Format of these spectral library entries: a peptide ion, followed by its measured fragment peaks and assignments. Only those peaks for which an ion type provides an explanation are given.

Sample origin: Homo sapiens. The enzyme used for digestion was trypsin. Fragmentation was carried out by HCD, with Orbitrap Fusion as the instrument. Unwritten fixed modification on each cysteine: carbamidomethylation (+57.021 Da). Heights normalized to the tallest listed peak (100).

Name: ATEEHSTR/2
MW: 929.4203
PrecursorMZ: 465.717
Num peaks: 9
145.097 19 a2
155.082 16 b2-H2O
175.119 19 y1
250.633 21 y4++
363.200 44 y3
430.200 33 y7++
500.260 52 y4
629.294 69 y5
758.343 100 y6
ID confidence: high, 99%

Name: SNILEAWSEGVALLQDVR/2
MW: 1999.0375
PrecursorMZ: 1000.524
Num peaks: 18
159.091 17 imm W
175.119 10 y1
202.083 49 b2
274.187 55 y2
315.165 49 b3
411.222 9 b4-NH3
557.291 11 b5
628.330 10 b6
630.354 19 y5
743.440 19 y6
814.471 49 y7
913.542 13 y8
970.570 55 y9
1099.609 33 y10
1186.640 100 y11
1372.714 61 y12
1443.755 37 y13
1572.815 17 y14
ID confidence: high, 99%